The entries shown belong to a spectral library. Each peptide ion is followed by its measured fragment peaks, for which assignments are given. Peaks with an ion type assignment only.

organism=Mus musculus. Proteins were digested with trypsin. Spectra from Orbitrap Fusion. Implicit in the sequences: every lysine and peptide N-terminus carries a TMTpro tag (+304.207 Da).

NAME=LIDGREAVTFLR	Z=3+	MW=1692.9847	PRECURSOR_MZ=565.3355
#             m/z           Intensität    Zuordnung
-------------------------------------------------------
1             120.081       159           imm(F)
2             158.093       85            y1-NH3
3             175.119       351           y1
4             305.216       91            tag ion
5             418.299       162           b1
6             435.274       106           y3
7             487.776       153           y8-NH3++
8             524.800       1000          y9++
9             536.321       159           y4
10            621.364       126           b9-H2O++
11            646.410       127           b3
12            706.427       232           y6
13            835.470       127           y7
14            1146.590      153           y10-NH3
15            1259.680      107           y11-NH3
P(correct): 0.99